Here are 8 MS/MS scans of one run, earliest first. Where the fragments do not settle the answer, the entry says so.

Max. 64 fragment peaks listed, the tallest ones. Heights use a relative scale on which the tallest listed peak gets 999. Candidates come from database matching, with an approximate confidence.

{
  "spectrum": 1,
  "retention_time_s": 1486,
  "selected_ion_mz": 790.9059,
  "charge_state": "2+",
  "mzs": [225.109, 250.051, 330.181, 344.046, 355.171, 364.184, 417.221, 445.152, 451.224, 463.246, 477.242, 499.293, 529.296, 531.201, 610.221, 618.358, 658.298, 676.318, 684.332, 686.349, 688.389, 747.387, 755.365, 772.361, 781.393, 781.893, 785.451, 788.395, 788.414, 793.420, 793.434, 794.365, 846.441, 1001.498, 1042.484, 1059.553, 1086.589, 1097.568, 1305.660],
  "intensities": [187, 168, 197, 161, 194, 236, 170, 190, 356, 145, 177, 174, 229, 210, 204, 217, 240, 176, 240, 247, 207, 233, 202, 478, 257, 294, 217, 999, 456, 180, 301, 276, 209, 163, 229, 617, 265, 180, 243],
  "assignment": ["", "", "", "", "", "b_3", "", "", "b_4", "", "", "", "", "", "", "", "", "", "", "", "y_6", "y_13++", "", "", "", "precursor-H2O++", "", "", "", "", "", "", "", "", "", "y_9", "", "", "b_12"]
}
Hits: {"SYLSAPHHAELVEK": 0.90}

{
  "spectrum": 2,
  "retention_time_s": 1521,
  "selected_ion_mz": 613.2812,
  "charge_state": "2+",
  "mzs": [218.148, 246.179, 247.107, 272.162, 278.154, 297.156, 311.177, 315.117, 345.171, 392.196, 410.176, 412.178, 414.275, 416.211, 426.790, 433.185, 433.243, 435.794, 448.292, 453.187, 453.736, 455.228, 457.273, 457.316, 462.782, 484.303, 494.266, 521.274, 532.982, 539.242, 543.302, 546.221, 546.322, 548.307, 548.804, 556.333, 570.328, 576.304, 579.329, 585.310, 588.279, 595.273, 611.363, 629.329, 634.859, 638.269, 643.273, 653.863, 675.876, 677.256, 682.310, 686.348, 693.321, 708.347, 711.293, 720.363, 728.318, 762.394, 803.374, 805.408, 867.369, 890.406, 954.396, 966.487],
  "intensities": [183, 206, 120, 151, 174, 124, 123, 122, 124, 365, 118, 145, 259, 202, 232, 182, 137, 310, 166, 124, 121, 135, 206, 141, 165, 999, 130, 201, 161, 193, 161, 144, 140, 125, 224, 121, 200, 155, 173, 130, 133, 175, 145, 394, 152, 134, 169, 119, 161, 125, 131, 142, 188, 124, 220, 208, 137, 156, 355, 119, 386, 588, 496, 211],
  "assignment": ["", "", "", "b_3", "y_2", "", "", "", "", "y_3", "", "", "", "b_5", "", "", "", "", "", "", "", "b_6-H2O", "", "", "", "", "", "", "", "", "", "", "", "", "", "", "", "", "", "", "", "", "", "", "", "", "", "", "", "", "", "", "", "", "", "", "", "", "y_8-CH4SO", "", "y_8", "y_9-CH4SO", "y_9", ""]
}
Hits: {"SALSGGDM[Oxidation]VNMK": 0.90}

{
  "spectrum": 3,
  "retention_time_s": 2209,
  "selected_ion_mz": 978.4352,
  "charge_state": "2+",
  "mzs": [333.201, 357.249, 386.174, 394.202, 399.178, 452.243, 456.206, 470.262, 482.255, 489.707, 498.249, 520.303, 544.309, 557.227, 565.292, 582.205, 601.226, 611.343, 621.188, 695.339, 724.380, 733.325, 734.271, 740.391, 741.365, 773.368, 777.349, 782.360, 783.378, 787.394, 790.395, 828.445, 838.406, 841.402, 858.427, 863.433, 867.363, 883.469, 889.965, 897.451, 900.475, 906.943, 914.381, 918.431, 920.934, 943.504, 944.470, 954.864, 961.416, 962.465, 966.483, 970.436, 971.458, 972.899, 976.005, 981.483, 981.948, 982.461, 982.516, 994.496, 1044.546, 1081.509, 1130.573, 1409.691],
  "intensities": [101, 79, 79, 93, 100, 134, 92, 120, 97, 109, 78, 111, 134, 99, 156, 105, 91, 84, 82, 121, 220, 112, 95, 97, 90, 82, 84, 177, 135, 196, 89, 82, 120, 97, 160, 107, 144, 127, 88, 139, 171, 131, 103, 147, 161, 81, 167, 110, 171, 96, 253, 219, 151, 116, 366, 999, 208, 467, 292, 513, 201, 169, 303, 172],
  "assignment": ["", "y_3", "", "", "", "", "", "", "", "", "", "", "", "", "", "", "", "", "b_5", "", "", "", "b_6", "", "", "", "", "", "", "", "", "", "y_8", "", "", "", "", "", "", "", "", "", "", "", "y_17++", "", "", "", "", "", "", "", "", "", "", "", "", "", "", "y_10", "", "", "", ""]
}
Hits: {"DDM[Oxidation]ENLDLGVDGGDHPLK": 0.90}

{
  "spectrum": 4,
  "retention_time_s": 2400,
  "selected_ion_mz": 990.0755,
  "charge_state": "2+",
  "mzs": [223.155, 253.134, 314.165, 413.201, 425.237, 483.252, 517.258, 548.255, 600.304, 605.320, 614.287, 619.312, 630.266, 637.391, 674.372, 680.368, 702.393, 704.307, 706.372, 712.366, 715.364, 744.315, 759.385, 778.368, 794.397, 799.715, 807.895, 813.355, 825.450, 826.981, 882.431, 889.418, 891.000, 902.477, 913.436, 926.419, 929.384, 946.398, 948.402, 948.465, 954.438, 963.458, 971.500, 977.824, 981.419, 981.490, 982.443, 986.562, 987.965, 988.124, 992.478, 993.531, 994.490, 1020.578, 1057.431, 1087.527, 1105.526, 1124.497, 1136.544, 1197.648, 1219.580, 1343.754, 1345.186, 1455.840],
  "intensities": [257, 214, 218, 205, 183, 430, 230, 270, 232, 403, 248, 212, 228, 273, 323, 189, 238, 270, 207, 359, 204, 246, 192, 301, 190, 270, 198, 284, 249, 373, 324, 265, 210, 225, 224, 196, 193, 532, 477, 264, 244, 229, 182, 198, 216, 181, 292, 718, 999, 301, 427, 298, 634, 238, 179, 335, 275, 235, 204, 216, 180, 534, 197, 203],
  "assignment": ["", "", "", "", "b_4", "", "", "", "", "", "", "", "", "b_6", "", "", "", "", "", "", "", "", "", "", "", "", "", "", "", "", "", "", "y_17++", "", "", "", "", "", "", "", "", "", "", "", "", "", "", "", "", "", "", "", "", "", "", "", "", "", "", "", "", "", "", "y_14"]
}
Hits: {"VVEPVIGLDGIEKPSVVTK": 0.60, "none of these": 0.40}

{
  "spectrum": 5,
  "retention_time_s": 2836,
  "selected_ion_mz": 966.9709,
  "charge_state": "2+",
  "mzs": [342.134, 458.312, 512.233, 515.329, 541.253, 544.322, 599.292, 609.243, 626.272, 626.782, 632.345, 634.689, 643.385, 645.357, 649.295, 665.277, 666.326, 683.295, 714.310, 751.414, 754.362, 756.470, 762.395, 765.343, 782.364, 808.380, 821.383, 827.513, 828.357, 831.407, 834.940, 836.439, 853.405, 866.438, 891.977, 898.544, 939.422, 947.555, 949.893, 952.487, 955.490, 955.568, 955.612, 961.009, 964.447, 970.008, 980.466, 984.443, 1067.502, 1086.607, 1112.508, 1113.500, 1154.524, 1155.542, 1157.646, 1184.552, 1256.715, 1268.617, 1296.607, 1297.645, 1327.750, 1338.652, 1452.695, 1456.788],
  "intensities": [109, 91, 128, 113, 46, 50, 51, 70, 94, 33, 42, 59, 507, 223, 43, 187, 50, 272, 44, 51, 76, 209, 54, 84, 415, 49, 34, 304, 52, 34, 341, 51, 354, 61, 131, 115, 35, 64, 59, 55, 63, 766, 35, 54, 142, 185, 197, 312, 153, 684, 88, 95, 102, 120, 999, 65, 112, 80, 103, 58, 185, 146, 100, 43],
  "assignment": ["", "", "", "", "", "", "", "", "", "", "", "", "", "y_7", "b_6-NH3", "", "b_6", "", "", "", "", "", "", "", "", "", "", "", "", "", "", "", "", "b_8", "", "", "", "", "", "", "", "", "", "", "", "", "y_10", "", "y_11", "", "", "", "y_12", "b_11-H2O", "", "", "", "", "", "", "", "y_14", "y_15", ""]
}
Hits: {"FSFVNALSSGYDPASSVGK": 0.90}

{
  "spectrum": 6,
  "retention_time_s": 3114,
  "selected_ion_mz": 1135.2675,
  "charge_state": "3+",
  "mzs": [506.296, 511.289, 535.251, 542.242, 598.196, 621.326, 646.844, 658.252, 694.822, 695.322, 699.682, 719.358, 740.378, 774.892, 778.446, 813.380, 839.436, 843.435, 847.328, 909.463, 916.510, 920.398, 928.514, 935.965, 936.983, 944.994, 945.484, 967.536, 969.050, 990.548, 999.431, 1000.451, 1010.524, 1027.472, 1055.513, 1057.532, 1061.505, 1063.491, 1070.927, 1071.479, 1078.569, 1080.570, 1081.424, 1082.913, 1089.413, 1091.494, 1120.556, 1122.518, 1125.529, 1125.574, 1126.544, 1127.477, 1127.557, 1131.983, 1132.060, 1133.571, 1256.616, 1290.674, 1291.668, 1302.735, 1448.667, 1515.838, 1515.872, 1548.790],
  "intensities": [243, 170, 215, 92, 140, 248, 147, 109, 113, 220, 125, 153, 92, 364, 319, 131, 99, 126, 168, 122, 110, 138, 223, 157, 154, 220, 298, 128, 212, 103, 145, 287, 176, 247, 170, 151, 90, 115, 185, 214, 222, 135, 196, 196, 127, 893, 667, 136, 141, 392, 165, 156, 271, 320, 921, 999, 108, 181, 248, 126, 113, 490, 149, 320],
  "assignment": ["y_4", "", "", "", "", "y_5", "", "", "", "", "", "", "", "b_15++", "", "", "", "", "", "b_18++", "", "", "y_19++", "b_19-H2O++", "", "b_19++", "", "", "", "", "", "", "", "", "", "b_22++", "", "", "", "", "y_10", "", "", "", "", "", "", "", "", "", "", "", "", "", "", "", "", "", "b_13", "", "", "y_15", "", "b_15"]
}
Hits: {"IDQAHPVGVTSVSWAPATAPGALVSSGLLDPVYK": 0.60, "none of these": 0.40}

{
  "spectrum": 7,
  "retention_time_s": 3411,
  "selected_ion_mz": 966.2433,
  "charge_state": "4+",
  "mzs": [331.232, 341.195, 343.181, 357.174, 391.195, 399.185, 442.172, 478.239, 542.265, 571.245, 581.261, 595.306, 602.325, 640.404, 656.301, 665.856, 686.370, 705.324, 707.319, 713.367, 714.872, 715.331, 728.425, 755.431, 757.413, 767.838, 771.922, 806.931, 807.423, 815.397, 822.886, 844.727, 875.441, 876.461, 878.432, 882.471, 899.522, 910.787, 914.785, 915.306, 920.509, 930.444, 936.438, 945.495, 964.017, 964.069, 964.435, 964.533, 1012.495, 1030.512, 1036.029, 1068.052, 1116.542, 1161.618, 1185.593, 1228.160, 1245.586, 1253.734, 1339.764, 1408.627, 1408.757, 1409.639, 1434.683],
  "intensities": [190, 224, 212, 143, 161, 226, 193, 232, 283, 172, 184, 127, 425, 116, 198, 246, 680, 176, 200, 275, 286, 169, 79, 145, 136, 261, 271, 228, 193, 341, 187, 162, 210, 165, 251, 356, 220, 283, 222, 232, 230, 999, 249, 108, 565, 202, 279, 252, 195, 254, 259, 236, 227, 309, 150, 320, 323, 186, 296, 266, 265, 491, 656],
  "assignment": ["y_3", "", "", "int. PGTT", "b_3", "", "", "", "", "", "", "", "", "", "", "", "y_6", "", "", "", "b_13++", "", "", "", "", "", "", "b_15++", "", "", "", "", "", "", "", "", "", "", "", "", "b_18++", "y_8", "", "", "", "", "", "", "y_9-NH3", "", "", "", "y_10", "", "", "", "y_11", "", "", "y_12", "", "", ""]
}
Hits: {"IYNKPVPGTTVEEIAGGLTEISAIYESVDEPEEALK": 0.90}

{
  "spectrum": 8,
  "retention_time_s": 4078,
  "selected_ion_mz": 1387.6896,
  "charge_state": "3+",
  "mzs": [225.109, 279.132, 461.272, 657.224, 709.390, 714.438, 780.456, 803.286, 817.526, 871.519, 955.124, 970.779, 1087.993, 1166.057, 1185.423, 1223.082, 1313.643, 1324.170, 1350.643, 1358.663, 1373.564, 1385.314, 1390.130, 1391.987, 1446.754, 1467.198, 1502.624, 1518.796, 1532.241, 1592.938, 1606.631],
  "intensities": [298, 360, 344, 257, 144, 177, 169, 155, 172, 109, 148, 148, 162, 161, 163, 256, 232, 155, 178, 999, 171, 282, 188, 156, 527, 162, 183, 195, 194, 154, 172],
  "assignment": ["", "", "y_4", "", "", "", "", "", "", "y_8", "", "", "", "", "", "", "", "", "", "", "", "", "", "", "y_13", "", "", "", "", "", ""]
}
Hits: {"YSSNNPESSTFAAGLAYETLAGVISLAPSEFDPSLIQSVK": 0.60, "none of these": 0.40}

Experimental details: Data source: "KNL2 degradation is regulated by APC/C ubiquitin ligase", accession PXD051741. The biological material was derived from Arabidopsis thaliana. Sample details: extract: IgG bead affinity purification, in-gel tryptic digest. Digestion was done with trypsin. Mass spectrometer: maXis.